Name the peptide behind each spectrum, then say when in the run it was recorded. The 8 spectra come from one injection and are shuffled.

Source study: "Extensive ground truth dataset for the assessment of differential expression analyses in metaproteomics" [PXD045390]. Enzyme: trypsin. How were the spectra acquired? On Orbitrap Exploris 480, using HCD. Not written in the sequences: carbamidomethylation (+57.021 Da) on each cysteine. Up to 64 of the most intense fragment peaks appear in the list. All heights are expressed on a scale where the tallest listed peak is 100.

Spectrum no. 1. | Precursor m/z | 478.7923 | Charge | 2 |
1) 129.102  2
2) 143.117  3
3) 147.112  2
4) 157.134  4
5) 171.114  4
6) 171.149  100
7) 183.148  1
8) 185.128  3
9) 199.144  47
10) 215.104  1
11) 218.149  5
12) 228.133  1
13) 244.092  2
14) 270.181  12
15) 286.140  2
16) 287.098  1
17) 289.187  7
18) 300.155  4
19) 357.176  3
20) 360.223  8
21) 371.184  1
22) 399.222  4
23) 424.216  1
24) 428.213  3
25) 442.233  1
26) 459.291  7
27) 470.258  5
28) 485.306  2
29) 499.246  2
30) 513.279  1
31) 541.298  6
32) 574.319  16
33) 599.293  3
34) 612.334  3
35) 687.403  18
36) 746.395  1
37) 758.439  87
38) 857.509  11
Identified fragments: 147.112 -> y1, 218.149 -> y2, 289.187 -> y3, 360.223 -> y4, 459.291 -> y5, 574.319 -> y6, 687.403 -> y7, 758.439 -> y8, 857.509 -> y9, 199.144 -> b2, 270.181 -> b3, 129.102 -> y1-H2O, 171.149 -> a2, 143.117 -> internal-VA-CO, 157.134 -> internal-AL-CO, 171.114 -> internal-VA, 185.128 -> internal-AL, 215.104 -> internal-DV, 286.140 -> internal-DVA, 300.155 -> internal-ALD, 357.176 -> internal-DVAA, 399.222 -> internal-VALD
Best hit: VVALDVAAAK - high, 99%
Recorded at 64.6 min

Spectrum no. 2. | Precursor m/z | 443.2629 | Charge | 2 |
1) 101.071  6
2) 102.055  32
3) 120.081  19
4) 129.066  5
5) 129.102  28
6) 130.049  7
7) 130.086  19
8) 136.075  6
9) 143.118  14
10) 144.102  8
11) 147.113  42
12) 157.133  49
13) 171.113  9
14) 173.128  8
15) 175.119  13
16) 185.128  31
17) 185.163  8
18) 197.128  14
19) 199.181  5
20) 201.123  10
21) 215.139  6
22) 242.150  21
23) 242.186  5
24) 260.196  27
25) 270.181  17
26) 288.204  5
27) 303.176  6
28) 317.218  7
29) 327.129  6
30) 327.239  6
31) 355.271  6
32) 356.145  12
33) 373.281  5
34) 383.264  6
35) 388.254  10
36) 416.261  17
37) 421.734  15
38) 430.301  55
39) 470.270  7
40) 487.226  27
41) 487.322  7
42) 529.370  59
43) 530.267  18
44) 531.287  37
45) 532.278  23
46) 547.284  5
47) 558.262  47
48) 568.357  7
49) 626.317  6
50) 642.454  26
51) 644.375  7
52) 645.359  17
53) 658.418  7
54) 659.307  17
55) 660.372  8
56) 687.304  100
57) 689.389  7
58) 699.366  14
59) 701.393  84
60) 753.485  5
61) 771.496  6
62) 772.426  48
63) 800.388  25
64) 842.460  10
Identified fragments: 175.119 -> y1, 303.176 -> y3, 416.261 -> y4, 531.287 -> y5, 644.375 -> y6, 701.393 -> y7, 772.426 -> y8, 185.128 -> b2, 242.150 -> b3, 157.133 -> a2
Best hit: LAGLDLAGR - high, 99%
Probable co-eluting peptide: TRDGGAEIVGLLK (3+, m/z 443.59): 147.113 -> y1, 260.196 -> y2, 373.281 -> y3, 430.301 -> y4, 487.226 -> b5, 529.370 -> y5, 558.262 -> b6, 642.454 -> y6, 687.304 -> b7, 771.496 -> y7, 800.388 -> b8
Recorded at 73.8 min

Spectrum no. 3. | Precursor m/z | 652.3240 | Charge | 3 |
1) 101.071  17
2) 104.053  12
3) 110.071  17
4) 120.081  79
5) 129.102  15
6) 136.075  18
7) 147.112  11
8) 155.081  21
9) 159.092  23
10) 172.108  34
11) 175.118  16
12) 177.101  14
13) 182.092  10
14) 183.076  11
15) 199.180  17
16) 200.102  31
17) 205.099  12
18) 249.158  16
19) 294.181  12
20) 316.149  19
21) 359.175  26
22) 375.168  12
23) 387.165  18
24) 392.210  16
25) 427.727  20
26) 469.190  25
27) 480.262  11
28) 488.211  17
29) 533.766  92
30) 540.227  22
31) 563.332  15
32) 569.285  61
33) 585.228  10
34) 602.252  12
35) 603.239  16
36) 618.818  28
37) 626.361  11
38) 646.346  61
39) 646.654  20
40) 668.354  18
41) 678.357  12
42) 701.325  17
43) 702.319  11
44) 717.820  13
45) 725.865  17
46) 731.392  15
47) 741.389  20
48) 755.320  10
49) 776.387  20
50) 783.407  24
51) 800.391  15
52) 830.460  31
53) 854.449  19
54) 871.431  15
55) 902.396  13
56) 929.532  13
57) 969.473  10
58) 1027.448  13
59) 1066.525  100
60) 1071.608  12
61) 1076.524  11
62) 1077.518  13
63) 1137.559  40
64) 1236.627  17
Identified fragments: 175.118 -> y1, 646.346 -> y6, 783.407 -> y7, 392.210 -> y7++, 854.449 -> y8, 427.727 -> y8++, 969.473 -> y9, 1066.525 -> y10, 533.766 -> y10++, 1137.559 -> y11, 569.285 -> y11++, 1236.627 -> y12, 618.818 -> y12++, 668.354 -> y13++, 725.865 -> y14++, 776.387 -> y15++, 200.102 -> b2, 182.092 -> b2-H2O, 183.076 -> b2-NH3, 387.165 -> b4-NH3, 488.211 -> b5-NH3, 602.252 -> b6-H2O, 603.239 -> b6-NH3, 701.325 -> b7-H2O, 800.391 -> b8-H2O, 871.431 -> b9-H2O, 101.071 -> a1, 172.108 -> a2, 646.654 -> precursor-NH3+++, 177.101 -> internal-GF-CO, 205.099 -> internal-GF, 316.149 -> internal-TDV, 110.071 -> H immonium, 120.081 -> F immonium
Best hit: QAGFTDVVAPDAHGLETAR - high, 99%
Recorded at 78.5 min

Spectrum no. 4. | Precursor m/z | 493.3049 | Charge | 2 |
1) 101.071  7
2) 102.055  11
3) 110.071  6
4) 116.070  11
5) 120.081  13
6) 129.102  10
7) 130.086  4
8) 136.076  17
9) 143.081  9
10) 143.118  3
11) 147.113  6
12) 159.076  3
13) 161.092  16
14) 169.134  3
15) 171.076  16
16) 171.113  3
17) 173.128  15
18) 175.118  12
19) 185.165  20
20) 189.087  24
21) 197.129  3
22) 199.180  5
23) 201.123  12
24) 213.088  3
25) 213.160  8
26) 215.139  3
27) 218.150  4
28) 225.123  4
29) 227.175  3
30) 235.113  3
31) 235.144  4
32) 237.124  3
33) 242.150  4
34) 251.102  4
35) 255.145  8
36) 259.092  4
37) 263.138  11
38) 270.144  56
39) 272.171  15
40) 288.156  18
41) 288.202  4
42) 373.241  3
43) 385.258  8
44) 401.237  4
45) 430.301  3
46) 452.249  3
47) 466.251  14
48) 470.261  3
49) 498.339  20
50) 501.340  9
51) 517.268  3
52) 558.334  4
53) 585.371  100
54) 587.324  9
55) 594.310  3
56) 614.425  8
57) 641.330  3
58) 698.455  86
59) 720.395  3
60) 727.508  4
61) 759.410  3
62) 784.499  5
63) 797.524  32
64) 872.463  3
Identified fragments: 175.118 -> y1, 272.171 -> y2, 385.258 -> y3, 498.339 -> y4, 585.371 -> y5, 698.455 -> y6, 797.524 -> y7, 189.087 -> b2, 288.156 -> b3, 401.237 -> b4, 255.145 -> y2-NH3, 171.076 -> b2-H2O, 270.144 -> b3-H2O, 470.261 -> b5-H2O, 161.092 -> a2, 373.241 -> a4, 173.128 -> internal-TV-CO, 185.165 -> internal-VI-CO, 199.180 -> internal-LI-CO, 201.123 -> internal-TV, 213.160 -> internal-VI, 227.175 -> internal-LI
Best hit: STVISLIPR - high, 99%
Probable co-eluting peptide: EEILAVIAK (2+, m/z 493.30): 147.113 -> y1, 218.150 -> y2, 259.092 -> b2, 430.301 -> y4, 501.340 -> y5, 614.425 -> y6, 727.508 -> y7
Recorded at 86.9 min

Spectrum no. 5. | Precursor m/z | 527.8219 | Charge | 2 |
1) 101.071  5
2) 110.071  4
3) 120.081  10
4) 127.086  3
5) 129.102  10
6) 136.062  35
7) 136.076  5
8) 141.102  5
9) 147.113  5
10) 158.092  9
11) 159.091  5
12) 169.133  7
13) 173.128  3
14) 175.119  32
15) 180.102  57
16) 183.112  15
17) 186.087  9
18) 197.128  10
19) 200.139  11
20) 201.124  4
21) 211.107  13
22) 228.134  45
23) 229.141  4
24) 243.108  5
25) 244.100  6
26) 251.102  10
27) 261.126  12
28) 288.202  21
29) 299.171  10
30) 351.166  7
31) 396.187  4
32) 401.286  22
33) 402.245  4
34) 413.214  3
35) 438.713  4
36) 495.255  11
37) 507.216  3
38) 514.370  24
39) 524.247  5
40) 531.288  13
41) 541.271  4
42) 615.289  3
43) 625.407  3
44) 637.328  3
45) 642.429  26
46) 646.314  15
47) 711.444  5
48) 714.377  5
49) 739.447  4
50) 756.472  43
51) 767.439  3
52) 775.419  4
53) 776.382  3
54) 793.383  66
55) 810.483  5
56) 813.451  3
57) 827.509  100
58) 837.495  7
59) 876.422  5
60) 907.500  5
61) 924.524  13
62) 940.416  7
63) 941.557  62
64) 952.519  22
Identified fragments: 175.119 -> y1, 288.202 -> y2, 401.286 -> y3, 514.370 -> y4, 642.429 -> y5, 756.472 -> y6, 827.509 -> y7, 941.557 -> y8, 228.134 -> b2, 299.171 -> b3, 413.214 -> b4, 541.271 -> b5, 767.439 -> b7, 158.092 -> y1-NH3, 625.407 -> y5-NH3, 739.447 -> y6-NH3, 810.483 -> y7-NH3, 924.524 -> y8-NH3, 211.107 -> b2-NH3, 396.187 -> b4-NH3, 524.247 -> b5-NH3, 637.328 -> b6-NH3, 200.139 -> a2, 186.087 -> internal-NA, 243.108 -> internal-NQ, 101.071 -> Q immonium
Best hit: INANQLIIR - high, 99%
Probable co-eluting peptide: LM(+15.99)FDELNR (2+, m/z 527.25): 261.126 -> b2, 402.245 -> y3, 531.288 -> y4, 646.314 -> y5, 793.383 -> y6, 940.416 -> y7
Recorded at 72.6 min

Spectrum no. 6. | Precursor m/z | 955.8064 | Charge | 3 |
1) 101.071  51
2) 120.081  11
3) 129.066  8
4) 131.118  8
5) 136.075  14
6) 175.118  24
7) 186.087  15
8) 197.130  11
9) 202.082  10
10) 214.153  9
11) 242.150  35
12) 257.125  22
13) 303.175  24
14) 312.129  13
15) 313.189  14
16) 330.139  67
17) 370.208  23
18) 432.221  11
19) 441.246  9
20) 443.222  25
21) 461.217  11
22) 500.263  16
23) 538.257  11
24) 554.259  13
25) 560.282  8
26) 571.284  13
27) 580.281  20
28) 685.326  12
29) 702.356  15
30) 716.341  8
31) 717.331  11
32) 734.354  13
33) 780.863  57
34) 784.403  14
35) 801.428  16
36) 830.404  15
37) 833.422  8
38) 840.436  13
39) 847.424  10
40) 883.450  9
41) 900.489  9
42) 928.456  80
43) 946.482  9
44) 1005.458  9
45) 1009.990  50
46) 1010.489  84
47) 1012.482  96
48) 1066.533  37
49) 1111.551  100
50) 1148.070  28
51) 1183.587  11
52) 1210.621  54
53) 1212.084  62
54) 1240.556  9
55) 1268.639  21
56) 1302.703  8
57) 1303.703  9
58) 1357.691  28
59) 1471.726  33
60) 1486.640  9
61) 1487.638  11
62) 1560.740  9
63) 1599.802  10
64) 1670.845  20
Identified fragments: 175.118 -> y1, 303.175 -> y2, 432.221 -> y3, 1560.740 -> y12, 780.863 -> y12++, 830.404 -> y13++, 928.456 -> y15++, 1009.990 -> y16++, 1066.533 -> y17++, 1148.070 -> y18++, 1183.587 -> y19++, 1212.084 -> y20++, 1268.639 -> y21++, 202.082 -> b2, 330.139 -> b3, 443.222 -> b4, 571.284 -> b6, 734.354 -> b7, 847.424 -> b8, 1010.489 -> b9, 685.326 -> y5-H2O, 312.129 -> b3-H2O, 554.259 -> b6-NH3, 716.341 -> b7-H2O, 717.331 -> b7-NH3, 129.066 -> internal-GA, 197.130 -> internal-PV, 370.208 -> internal-QIGA, 101.071 -> Q immonium, 120.081 -> F immonium, 136.075 -> Y immonium
Best hit: NSQIGAYIYPVVPPEFSNWRDEQR - high, 99%
Probable co-eluting peptide: LQAQNFVVGDFINYGAR (2+, m/z 956.49): 242.150 -> b2, 313.189 -> b3, 441.246 -> b4, 580.281 -> y5, 702.356 -> b6, 801.428 -> b7, 840.436 -> y7, 900.489 -> b8, 1012.482 -> y9, 1111.551 -> y10, 1210.621 -> y11, 1357.691 -> y12, 1471.726 -> y13
Recorded at 115.9 min

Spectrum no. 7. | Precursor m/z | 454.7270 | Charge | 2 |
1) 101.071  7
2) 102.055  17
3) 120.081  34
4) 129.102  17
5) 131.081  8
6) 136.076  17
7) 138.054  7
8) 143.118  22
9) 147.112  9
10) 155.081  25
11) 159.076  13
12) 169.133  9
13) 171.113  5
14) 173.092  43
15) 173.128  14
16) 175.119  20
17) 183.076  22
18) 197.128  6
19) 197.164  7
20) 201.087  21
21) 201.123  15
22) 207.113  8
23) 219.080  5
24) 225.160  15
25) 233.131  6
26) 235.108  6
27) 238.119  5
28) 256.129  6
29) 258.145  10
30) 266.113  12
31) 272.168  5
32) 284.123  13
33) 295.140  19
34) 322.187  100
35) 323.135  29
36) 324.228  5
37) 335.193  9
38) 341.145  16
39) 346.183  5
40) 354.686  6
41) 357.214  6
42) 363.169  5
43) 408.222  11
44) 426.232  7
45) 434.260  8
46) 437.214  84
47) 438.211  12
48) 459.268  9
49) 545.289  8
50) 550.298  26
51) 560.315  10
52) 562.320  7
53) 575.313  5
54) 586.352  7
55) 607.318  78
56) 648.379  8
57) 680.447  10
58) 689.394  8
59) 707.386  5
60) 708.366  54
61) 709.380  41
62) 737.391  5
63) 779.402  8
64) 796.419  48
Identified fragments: 175.119 -> y1, 322.187 -> y2, 437.214 -> y3, 550.298 -> y4, 607.318 -> y5, 708.366 -> y6, 354.686 -> y6++, 779.402 -> y7, 201.087 -> b2, 183.076 -> b2-H2O, 284.123 -> b3-H2O, 341.145 -> b4-H2O, 102.055 -> a1, 173.092 -> a2, 131.081 -> internal-TG-CO, 143.118 -> internal-GI-CO, 159.076 -> internal-TG, 171.113 -> internal-GI, 120.081 -> F immonium
Best hit: EATGIDFR - high, 99%
Probable co-eluting peptide: ISFQVTSK (2+, m/z 455.26): 147.112 -> y1, 201.123 -> b2, 335.193 -> y3, 434.260 -> y4, 562.320 -> y5, 796.419 -> y7
Recorded at 58.8 min

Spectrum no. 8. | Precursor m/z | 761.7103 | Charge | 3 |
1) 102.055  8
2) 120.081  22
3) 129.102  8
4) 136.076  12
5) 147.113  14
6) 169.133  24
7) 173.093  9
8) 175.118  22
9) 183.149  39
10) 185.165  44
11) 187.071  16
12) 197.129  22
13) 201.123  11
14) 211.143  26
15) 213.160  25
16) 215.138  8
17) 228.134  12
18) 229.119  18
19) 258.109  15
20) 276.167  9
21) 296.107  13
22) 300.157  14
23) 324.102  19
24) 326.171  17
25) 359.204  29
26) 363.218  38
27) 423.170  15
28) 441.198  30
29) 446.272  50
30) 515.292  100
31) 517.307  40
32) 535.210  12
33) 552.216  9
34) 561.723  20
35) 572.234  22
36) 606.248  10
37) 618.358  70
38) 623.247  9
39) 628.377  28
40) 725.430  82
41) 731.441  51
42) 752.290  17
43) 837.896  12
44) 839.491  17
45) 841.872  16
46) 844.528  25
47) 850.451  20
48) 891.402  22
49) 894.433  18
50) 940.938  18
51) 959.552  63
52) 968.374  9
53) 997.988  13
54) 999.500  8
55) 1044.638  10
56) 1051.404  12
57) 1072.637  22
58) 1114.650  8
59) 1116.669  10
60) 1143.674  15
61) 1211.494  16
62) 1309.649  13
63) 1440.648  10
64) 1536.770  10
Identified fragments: 175.118 -> y1, 276.167 -> y2, 446.272 -> y4, 517.307 -> y5, 618.358 -> y6, 731.441 -> y7, 844.528 -> y8, 959.552 -> y9, 1072.637 -> y10, 1143.674 -> y11, 324.102 -> b2, 423.170 -> b3, 552.216 -> b4, 623.247 -> b5, 752.290 -> b6, 968.374 -> b8, 1211.494 -> b11, 1051.404 -> b9-H2O, 296.107 -> a2, 300.157 -> internal-VEA, 102.055 -> E immonium, 136.076 -> Y immonium
Best hit: CYVEAESETAALDLLTAGLTR - high, 99%
Probable co-eluting peptide: IVPVEDMPFLEDGTHVDVVLNPLGVPSR (4+, m/z 761.90): 213.160 -> b2, 359.204 -> y3, 515.292 -> y5, 628.377 -> y6, 725.430 -> y7
Recorded at 123.8 min